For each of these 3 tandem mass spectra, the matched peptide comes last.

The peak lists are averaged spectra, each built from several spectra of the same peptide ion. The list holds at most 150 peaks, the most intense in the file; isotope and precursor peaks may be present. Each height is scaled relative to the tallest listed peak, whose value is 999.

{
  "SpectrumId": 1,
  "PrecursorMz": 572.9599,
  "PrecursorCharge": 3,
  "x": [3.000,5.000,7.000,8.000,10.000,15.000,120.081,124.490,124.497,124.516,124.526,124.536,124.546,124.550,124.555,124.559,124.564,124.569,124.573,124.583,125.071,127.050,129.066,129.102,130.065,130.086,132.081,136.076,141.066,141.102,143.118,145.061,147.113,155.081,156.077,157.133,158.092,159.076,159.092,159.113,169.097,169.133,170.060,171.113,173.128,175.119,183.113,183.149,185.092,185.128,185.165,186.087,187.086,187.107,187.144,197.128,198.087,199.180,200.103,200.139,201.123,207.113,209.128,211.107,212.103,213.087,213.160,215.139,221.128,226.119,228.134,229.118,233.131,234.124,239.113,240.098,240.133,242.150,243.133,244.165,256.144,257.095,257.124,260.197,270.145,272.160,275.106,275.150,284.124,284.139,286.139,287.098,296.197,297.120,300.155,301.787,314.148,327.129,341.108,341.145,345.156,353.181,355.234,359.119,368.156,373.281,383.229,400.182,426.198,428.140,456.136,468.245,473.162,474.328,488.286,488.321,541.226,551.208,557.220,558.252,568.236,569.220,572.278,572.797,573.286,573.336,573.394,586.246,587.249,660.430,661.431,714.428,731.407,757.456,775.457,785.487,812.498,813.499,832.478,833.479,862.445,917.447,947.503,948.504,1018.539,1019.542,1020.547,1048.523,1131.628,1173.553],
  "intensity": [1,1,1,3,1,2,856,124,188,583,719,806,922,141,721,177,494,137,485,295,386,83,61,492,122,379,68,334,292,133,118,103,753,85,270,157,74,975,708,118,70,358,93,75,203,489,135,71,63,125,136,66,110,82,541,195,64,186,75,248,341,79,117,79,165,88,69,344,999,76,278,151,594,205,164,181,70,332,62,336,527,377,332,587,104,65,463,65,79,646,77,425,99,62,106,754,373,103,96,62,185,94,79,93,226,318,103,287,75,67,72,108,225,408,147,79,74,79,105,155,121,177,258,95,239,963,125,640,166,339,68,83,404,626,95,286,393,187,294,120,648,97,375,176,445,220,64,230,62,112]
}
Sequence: DAN(+0.98)GNLLADGDSVTIIK [95%]
Explained intensity: 25%
Residues the ladder does not order: D1-G4, S12-V13
Annotated peaks: 129.102 = y1-H2O | 130.086 = y1-NH3 | 147.113 = y1 | 159.076 = a2 | 187.144 = y3++ | 260.197 = y2 | 287.098 = int(N(+0.98)GN) | 300.155 = int(LAD) | 341.108 = b4-H2O | 359.119 = b4 | 373.281 = y3 | 400.182 = int(N(+0.98)GNL) | 456.136 = b5-NH3 | 473.162 = b5 | 474.328 = y4 | 558.252 = a6 | 568.236 = b6-H2O | 569.220 = b6-NH3 | 586.246 = b6 | 587.249 = b6 isotope | 660.430 = y6 | 661.431 = y6 isotope | 775.457 = y7 | 832.478 = y8 | 833.479 = y8 isotope | 947.503 = y9 | 948.504 = y9 isotope | 1018.539 = y10 | 1019.542 = y10 isotope | 1020.547 = y10 2nd isotope | 1131.628 = y11

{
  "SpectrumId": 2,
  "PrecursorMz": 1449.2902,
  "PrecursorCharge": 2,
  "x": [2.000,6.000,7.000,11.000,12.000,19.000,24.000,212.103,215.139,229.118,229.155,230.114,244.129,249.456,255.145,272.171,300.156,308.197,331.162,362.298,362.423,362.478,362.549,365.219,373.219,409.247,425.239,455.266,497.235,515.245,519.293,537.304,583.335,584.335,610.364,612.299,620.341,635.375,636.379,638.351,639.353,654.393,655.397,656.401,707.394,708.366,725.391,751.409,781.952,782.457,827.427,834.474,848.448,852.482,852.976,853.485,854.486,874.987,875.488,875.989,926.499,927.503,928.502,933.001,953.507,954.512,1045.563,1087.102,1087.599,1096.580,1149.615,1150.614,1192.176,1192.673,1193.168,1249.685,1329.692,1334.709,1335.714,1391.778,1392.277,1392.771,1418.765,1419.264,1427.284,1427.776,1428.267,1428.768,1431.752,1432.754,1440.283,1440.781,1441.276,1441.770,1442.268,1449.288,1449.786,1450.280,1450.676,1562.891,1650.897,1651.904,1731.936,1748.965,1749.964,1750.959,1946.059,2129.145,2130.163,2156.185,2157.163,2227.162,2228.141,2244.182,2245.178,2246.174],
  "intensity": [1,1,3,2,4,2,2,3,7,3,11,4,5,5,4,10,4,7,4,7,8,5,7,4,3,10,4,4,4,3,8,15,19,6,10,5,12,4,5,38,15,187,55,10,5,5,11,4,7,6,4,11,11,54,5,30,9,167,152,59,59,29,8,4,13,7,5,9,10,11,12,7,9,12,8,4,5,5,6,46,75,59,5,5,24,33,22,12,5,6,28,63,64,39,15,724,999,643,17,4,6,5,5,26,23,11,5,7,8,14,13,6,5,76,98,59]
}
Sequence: DLATNPIPVLDGELVGALRPSDAPLTPR [99%]
Explained intensity: 86%
Residues the ladder does not order: T4-N5, P8-D11, G12-E13, L14-R19, P20-S21, A23-L25, P27-R28
Annotated peaks: 212.103 = int(NP) | 215.139 = int(LT) | 229.118 = b2 | 255.145 = y2-NH3 | 272.171 = y2 | 300.156 = b3 | 308.197 = int(PIP) | 373.219 = y3 | 409.247 = int(PLTP) | 425.239 = int(PVLD) | 497.235 = b5-H2O | 515.245 = b5 | 612.299 = b6 | 635.375 = int(PIPVLD) | 636.379 = y6-H2O | 654.393 = y6 | 655.397 = y6 isotope | 656.401 = y6 2nd isotope | 751.409 = y7-H2O | 781.952 = y15++ | 782.457 = y15++ isotope | 874.987 = y17++ | 875.488 = y17++ isotope | 875.989 = y17++ 2nd isotope | 953.507 = y9 | 954.512 = y9 isotope | 1087.102 = y21++ | 1087.599 = y21++ isotope | 1149.615 = b11 | 1150.614 = b11 isotope | 1192.176 = y23++ | 1192.673 = y23++ isotope | 1193.168 = y23++ 2nd isotope | 1391.778 = y27++ | 1392.277 = y27++ isotope | 1392.771 = y27++ 2nd isotope | 1440.283 = precursor-H2O++ | 1440.781 = precursor-NH3++ | 1441.276 = precursor-NH3++ isotope | 1441.770 = precursor-NH3++ 2nd isotope | 1442.268 = precursor-NH3++ 3rd isotope | 1449.288 = precursor++ | 1449.786 = precursor++ isotope | 1450.280 = precursor++ 2nd isotope | 1562.891 = y15 | 1731.936 = y17-NH3 | 1748.965 = y17 | 1749.964 = y17 isotope | 1750.959 = y17 2nd isotope | 2129.145 = b21 | 2130.163 = b21 isotope | 2156.185 = y21-NH3 | 2157.163 = y21-NH3 isotope | 2227.162 = b22-NH3 | 2228.141 = b22-NH3 isotope | 2244.182 = b22 | 2245.178 = b22 isotope | 2246.174 = b22 2nd isotope

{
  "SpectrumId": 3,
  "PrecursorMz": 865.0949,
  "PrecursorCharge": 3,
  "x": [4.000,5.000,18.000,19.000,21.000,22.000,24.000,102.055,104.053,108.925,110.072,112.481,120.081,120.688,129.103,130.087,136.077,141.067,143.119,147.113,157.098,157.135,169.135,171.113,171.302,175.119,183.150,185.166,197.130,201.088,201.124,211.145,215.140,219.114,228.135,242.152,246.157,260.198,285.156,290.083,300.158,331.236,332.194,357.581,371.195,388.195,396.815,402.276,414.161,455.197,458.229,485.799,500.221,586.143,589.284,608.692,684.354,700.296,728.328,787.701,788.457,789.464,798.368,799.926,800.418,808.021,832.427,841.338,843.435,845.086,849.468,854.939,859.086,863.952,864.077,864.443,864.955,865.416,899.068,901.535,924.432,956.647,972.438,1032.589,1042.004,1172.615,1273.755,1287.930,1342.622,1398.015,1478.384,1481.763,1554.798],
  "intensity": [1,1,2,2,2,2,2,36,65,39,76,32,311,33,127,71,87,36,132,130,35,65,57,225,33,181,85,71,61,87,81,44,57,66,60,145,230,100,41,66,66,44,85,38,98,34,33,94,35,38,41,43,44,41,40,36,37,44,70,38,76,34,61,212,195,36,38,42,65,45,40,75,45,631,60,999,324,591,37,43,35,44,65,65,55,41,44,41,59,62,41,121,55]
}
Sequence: AVAEPDGSASETN(+0.98)LFAMLDSAIAALK [90%]
Explained intensity: 25%
Residues the ladder does not order: A1-V2, P5-A9, E11-A16, D19-I22
Annotated peaks: 102.055 = immonium E | 104.053 = immonium M | 120.081 = immonium F | 129.103 = y1-H2O | 130.087 = y1-NH3 | 143.119 = a2 | 147.113 = y1 | 171.113 = b2 | 242.152 = b3 | 260.198 = y2 | 300.158 = int(VAE) | 331.236 = y3 | 332.194 = int(LFA) | 371.195 = b4 | 402.276 = y4 | 788.457 = y8 | 789.464 = y8 isotope | 798.368 = b9 | 854.939 = y16++ | 859.086 = precursor-H2O+++ | 901.535 = y9 | 1032.589 = y10

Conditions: The sample is from Escherichia coli. The experiment used HCD for fragmentation.